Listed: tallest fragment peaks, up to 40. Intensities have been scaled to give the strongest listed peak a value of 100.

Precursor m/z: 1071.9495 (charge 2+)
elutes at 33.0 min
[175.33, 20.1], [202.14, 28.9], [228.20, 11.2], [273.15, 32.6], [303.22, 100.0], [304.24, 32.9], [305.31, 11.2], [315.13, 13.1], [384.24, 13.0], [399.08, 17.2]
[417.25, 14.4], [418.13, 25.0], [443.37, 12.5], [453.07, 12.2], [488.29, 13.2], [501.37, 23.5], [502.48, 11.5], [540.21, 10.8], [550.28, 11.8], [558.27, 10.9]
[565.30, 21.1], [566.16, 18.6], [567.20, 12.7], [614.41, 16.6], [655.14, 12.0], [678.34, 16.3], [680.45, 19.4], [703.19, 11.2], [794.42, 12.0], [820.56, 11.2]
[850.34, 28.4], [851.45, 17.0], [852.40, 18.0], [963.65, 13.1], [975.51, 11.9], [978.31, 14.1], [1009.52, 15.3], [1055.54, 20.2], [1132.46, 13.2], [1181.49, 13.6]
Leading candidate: SNASGASNTSSSNQGDIM(+15.99)DQR (99%)
Monoisotopic mass: 2141.8880 Da | Mass error: -1.6 ppm | Matched intensity: 41% | Precursor neutral mass: 2141.884 Da | Order not fixed by the main ion series: S1-N2, S4-G5, S7-Q14, G15-D16, Q20-R21
Fragment assignments: 202.14 [b2]; 273.15 [b3]; 303.22 [y2]; 417.25 [b5]; 418.13 [y3]; 488.29 [b6]; 558.27 [b7-NH3]; 565.30 [y4]; 678.34 [y5]; 850.34 [y7]; 851.45 [y7 iso1]

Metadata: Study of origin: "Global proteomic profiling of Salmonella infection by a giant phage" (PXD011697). The sample: organism: Salmonella enterica serovar Typhimurium; material: cells; medium: M9CA medium with glucose. The protein sample was treated with trypsin for digestion. Tandem mass spectra were obtained on Orbitrap Fusion Lumos. Low-resolution MS/MS; allow 0.5 m/z on fragment masses.